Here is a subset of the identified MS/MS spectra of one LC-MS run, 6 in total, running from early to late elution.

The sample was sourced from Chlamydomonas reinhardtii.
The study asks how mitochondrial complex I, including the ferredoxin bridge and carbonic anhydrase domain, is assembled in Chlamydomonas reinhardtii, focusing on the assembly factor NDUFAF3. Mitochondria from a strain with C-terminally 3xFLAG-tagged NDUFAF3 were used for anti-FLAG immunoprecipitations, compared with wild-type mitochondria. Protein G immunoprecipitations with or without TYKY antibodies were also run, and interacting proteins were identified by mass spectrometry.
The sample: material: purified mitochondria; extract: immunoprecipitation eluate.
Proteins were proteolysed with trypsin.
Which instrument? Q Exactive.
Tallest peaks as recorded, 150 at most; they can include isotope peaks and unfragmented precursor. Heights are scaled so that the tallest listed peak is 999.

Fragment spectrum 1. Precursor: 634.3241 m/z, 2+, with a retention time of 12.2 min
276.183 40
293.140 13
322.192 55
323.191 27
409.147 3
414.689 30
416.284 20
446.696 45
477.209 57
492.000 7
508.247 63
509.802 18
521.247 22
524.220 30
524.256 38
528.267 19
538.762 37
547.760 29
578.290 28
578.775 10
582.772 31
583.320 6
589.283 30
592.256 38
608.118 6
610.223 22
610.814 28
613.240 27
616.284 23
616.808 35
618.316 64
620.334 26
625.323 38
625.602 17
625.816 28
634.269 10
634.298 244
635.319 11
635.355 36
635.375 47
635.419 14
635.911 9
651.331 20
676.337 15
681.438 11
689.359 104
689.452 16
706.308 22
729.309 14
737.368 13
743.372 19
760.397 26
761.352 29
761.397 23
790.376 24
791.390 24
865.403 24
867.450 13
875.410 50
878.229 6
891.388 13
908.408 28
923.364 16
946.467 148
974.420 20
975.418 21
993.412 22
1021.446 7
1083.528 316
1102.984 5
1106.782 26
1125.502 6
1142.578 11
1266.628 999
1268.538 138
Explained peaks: 322.192 = b3, 508.247 = b5, 538.762 = b11-17^2, 618.316 = y5, 625.323 = precursor-18^2, 625.816 = precursor-17^2, 689.359 = y6, 743.372 = y7-17, 760.397 = y7, 761.397 = y7 M+1, 875.410 = y8, 946.467 = y9, 1083.528 = y10
Possible peptides:
- LAHADAADTLNR (prob. 99%)

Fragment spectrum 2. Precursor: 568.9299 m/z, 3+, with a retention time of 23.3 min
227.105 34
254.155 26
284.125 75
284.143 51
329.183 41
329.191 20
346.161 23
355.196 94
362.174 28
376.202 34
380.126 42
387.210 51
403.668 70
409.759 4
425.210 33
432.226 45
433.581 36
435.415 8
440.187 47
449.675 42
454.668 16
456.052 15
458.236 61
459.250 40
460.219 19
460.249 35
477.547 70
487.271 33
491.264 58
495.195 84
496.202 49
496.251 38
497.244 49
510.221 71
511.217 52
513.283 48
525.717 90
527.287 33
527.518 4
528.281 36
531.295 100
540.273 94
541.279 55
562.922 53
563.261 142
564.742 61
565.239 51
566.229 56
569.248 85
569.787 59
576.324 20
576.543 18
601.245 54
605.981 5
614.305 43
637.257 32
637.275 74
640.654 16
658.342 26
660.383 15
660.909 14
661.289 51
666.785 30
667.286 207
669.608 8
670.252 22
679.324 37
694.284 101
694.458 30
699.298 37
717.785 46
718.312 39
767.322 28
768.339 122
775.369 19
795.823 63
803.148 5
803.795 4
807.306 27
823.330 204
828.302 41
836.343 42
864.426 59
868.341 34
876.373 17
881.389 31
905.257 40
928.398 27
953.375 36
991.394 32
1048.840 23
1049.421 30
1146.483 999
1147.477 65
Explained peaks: 254.155 = b3-18, 355.196 = b4-18, 460.219 = internal ATTW, 495.195 = y4, 496.202 = y4 M+1, 510.221 = internal PPEEG, 562.922 = precursor-18^3, 563.261 = precursor-17^3, 564.742 = y11-18^2, 565.239 = y11-18^2 M+1, 566.229 = y5, 637.275 = y6, 666.785 = y12^2, 694.284 = y7, 823.330 = y8, 864.426 = b8-18, 1049.421 = y10, 1146.483 = y11, 1147.477 = y11 M+1
Possible peptides:
- VATTWPPEEGAADSHH (prob. 99%)

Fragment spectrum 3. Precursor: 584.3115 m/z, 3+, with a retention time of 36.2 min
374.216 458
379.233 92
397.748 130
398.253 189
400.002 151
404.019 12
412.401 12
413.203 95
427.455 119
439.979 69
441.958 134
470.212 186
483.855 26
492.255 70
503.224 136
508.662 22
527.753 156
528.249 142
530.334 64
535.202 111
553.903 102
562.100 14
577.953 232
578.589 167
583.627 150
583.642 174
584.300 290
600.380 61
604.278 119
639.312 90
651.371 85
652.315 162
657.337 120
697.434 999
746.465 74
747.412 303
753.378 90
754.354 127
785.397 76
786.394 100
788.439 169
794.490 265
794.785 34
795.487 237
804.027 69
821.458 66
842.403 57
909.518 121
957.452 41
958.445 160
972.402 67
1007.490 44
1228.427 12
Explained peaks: 379.233 = internal PPAI, 397.748 = y8^2, 398.253 = y4-18, 413.203 = b8-17^2, 492.255 = b5-18, 527.753 = b10^2, 600.380 = y6, 657.337 = b6, 697.434 = y7, 785.397 = b7, 794.490 = y8, 795.487 = y8 M+1, 909.518 = y9, 957.452 = b9
Possible peptides:
- AVHTTFQGDPPAIVAAR (prob. 90%)

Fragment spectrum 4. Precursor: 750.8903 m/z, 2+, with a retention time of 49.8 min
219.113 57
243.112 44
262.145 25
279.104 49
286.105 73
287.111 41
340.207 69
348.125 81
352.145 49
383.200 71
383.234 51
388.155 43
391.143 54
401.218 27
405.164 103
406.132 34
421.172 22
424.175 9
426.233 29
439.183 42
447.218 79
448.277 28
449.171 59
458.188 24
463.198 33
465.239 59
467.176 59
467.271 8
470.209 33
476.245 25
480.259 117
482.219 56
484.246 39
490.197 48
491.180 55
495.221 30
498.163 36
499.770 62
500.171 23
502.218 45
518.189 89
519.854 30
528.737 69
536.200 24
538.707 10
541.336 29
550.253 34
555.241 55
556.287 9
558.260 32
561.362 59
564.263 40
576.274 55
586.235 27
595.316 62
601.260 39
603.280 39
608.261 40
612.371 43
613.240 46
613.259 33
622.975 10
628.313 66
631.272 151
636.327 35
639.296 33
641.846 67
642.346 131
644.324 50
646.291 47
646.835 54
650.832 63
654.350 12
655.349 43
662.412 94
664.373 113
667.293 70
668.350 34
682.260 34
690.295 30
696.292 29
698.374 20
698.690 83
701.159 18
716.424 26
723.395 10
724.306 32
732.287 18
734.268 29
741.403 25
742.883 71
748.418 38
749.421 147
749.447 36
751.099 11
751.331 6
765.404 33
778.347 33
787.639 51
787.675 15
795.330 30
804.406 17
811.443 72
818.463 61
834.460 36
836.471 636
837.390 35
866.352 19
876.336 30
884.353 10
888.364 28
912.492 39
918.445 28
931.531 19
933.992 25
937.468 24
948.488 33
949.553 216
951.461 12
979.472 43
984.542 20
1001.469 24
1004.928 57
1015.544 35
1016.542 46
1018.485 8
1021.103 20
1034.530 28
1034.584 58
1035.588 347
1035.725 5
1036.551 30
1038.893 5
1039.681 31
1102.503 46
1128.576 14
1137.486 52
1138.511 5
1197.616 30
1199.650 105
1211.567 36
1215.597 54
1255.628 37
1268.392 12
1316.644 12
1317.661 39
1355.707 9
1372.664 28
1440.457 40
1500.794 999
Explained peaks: 480.259 = y4, 664.373 = y6, 811.443 = y7, 837.390 = b8, 912.492 = y8, 1128.576 = y10, 1215.597 = y11, 1255.628 = b12, 1316.644 = y12
Possible peptides:
- LATSDTTFALAYAR (prob. 90%)
Another precursor seems to contribute: DSTYSLSSTLTLSK, charge 2, m/z 751.88; its peaks: 448.277 = y4, 467.176 = b4, 561.362 = y5, 667.293 = b6, 836.471 = y8, 949.553 = y9, 1199.650 = y11

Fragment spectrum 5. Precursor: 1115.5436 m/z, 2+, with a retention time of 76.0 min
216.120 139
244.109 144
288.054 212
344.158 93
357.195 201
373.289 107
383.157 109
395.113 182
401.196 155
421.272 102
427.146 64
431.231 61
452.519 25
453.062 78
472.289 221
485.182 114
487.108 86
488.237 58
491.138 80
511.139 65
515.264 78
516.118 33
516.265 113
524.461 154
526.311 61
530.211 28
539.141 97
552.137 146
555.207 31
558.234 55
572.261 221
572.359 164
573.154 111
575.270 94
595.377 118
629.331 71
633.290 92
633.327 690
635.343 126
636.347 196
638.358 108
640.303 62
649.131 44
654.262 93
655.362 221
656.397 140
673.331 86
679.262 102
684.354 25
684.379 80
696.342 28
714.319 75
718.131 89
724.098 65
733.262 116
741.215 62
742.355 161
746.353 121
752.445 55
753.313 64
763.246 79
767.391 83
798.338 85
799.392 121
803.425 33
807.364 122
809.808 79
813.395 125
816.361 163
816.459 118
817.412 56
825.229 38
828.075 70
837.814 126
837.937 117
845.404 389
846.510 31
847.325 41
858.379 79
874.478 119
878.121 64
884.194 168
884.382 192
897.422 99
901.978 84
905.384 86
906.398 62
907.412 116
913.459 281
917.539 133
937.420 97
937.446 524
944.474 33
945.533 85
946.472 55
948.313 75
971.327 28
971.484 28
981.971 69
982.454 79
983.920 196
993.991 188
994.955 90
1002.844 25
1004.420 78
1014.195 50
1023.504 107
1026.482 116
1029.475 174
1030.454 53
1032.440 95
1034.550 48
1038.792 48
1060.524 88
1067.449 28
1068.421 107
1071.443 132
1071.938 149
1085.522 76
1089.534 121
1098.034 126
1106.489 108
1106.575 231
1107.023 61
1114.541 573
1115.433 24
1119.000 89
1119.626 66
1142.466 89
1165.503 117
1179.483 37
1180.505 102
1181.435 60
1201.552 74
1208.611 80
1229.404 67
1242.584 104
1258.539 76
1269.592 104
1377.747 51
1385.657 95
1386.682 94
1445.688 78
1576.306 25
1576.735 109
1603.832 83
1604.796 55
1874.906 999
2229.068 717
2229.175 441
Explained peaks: 244.109 = b2, 357.195 = b3, 633.327 = y5, 636.347 = b6-18, 767.391 = b7-18, 845.404 = y7, 937.446 = y16^2, 944.474 = y8, 971.484 = b8, 993.991 = y17^2, 1085.522 = b9, 1107.023 = precursor-17^2, 1242.584 = y11-17, 1269.592 = b11-17, 1385.657 = b12, 1445.688 = y12, 1576.735 = y13
Possible peptides:
- GWIPSIMWNSNVPDPVDFR (prob. 90%)

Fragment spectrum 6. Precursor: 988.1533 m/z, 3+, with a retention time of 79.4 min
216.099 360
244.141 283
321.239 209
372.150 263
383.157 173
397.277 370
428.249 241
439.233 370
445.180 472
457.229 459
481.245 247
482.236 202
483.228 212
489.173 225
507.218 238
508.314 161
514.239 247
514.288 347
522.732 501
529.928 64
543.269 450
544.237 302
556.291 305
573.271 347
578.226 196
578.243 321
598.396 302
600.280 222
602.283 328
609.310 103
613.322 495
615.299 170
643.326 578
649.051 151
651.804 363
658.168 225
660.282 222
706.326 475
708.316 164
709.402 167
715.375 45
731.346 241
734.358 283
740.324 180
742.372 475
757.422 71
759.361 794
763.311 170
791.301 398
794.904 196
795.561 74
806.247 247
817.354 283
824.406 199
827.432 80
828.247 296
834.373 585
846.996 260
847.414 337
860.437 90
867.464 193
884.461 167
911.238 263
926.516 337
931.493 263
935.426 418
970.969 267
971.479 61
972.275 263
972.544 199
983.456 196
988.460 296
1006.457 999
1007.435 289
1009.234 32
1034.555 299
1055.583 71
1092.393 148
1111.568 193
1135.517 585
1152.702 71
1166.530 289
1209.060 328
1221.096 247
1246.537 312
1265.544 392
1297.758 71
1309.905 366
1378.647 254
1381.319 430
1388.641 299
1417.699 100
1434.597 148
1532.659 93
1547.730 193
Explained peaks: 507.218 = y4, 706.326 = y6, 759.361 = b8, 817.354 = y7-17, 834.373 = y7, 935.426 = y8, 1006.457 = y9, 1135.517 = y10, 1246.537 = y11-18, 1547.730 = y14
Possible peptides:
- AMESGALVSDEIVIGLIEEATQQAEC(cam)AK (prob. 90%)